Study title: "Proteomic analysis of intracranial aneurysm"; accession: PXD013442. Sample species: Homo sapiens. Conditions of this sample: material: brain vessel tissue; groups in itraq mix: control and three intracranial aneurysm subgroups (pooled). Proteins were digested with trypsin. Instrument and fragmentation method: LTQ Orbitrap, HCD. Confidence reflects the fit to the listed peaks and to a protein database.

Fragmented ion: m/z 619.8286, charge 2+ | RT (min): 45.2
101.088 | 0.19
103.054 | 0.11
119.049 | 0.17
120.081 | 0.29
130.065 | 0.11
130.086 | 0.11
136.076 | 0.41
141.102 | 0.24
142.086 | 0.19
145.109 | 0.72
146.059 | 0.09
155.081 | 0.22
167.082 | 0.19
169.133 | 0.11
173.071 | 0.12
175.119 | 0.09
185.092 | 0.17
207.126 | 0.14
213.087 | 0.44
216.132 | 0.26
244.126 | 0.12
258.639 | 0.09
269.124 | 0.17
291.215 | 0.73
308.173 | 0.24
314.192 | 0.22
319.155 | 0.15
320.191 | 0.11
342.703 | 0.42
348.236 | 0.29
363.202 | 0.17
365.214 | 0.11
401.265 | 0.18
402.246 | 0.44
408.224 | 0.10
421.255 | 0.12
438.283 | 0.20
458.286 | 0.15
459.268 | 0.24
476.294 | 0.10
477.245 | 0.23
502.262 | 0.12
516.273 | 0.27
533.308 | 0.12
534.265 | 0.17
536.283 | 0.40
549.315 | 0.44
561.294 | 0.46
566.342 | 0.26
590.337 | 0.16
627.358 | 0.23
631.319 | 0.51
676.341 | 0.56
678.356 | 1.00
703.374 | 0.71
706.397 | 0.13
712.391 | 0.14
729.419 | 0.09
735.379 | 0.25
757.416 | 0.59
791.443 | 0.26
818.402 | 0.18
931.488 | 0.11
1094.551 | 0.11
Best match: [iTRAQ4plex]-YLDGLTAE[Carbamidomethyl]R
Confidence: about even, 40%
Observed mass: 1237.643 Da
Assigned peaks: y_1 at 175.12 | y_6 at 703.37 | y_7 at 818.40 | y_8 at 931.49 | b_1 at 308.17 | b_2 at 421.26 | b_3 at 536.28 | b_5 at 706.40 | imm(Y) at 136.08 | whole tag at 145.11